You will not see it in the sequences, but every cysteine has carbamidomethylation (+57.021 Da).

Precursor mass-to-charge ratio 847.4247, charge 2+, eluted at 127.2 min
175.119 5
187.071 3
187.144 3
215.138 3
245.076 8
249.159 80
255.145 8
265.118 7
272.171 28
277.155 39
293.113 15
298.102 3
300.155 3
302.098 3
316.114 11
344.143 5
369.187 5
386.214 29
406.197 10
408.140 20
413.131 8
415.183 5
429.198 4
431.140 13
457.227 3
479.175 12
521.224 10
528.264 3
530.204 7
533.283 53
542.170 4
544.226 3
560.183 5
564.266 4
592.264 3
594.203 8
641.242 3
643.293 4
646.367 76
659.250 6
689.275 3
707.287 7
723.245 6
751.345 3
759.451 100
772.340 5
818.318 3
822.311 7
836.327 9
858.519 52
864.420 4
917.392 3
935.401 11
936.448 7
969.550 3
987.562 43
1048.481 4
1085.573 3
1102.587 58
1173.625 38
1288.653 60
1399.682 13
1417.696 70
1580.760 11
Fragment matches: y1 at 175.119 | DA internal at 187.071 | ED internal at 245.076 | a2 at 249.159 | y2-NH3 at 255.145 | YE-CO internal at 265.118 | y2 at 272.171 | b2 at 277.155 | YE internal at 293.113 | EDA-H2O internal at 298.102 | DAD internal at 302.098 | EDA internal at 316.114 | DEV internal at 344.143 | y3-NH3 at 369.187 | y3 at 386.214 | b3 at 406.197 | YED internal at 408.140 | ADEV internal at 415.183 | EDAD internal at 431.140 | DEVI internal at 457.227 | YEDA internal at 479.175 | b4 at 521.224 | y4 at 533.283 | a5 at 564.266 | b5 at 592.264 | y5 at 646.367 | b6-H2O at 689.275 | b6 at 707.287 | y6 at 759.451 | b7-H2O at 818.318 | b7 at 836.327 | y7 at 858.519 | b8-H2O at 917.392 | b8 at 935.401 | y8-H2O at 969.550 | y8 at 987.562 | b9 at 1048.481 | y9 at 1102.587 | y10 at 1173.625 | y11 at 1288.653 | y12-H2O at 1399.682 | y12 at 1417.696 | y13 at 1580.760
Peptide: IYEDADEVIIFNPR (confident)
Modifications: none | Monoisotopic mass: 1692.8359 Da | Mass error: -0.6 ppm | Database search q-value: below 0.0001 | Taxon: Aquifex aeolicus | Order not fixed by the main ion series: none

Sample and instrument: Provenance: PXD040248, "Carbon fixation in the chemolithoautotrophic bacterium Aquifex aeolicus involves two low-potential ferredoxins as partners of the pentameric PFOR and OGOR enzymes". Sample origin: Aquifex aeolicus. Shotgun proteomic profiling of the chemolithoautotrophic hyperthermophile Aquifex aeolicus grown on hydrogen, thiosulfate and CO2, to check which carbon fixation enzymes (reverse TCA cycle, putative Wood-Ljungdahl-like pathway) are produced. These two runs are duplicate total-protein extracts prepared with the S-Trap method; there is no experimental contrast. Recorded for this sample: strain: VF5; material: cells; medium: SME mineral medium with thiosulfate under H2/CO2; time: late exponential phase; extract: total protein extract (5% SDS), S-Trap digestion. Enzymatic digestion was performed using trypsin. Spectra were recorded on Q Exactive using HCD fragmentation.